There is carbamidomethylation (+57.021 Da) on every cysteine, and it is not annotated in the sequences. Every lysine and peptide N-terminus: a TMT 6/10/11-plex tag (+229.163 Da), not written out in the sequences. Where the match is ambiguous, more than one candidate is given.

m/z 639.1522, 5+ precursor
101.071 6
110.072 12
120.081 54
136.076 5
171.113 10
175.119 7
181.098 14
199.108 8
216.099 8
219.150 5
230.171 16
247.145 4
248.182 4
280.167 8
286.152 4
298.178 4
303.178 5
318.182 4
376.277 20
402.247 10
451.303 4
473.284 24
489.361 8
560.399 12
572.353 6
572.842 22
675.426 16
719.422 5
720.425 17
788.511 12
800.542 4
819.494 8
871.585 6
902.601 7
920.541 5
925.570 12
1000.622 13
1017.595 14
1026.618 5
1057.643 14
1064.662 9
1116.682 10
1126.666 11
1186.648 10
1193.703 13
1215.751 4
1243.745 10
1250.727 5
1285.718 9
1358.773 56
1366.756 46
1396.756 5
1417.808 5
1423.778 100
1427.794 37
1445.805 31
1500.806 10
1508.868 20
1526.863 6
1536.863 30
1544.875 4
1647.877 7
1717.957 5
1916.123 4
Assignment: KVNAEGSVDSVFSQVCTHLDALK
Confidence: high, 99%
Chemical formula: C131[13C]12H234N33[15N]3O43S; Monoisotopic mass: 3190.7265 Da; Cleavages seen: 19 of 22; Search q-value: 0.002; Organism: Homo sapiens; Residues the ladder does not order: K1-N3, S13-Q14
Annotation: 1358.773 = b9, 120.081 = immonium F, 1427.794 = b10-H2O, 1445.805 = b10, 572.842 = b7++, 376.277 = y1, 230.171 = intact tag, 675.426 = y4, 1057.643 = b6, 1000.622 = b5, 110.072 = immonium H, 560.399 = y3, 788.511 = y5, 925.570 = y6, 1126.666 = b7-H2O, 1243.745 = b8, 1186.648 = y8, 1500.806 = y11, 1285.718 = y9, 216.099 = internal-SQ, 489.361 = y2, 1647.877 = y12, 1526.863 = b11-H2O, 871.585 = b4, 101.071 = immonium Q, 219.150 = internal-VF-CO, 1396.756 = y10-NH3, 1417.808 = a10, 1026.618 = y7, 800.542 = b3, 247.145 = internal-VF, 1215.751 = a8, 1544.875 = b11

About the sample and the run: Sample origin: Homo sapiens. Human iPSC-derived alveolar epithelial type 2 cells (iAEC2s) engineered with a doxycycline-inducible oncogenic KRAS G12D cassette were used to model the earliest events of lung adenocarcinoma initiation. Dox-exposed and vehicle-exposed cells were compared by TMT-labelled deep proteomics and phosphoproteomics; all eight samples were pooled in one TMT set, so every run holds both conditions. Recorded for this sample: strain: iPSC line with NKX2-1 GFP and SFTPC tdTomato reporters; material: iPSC-derived alveolar epithelial type 2 cells; genotype: doxycycline-inducible KRAS G12D in AAVS1; extract: whole proteome; tmt mix: doxycycline vs vehicle. Protein digestion was performed with trypsin. Mass spectrometer: Q Exactive HF-X. Processing: isotope clusters collapsed and converted to charge 1; other peaks left as measured.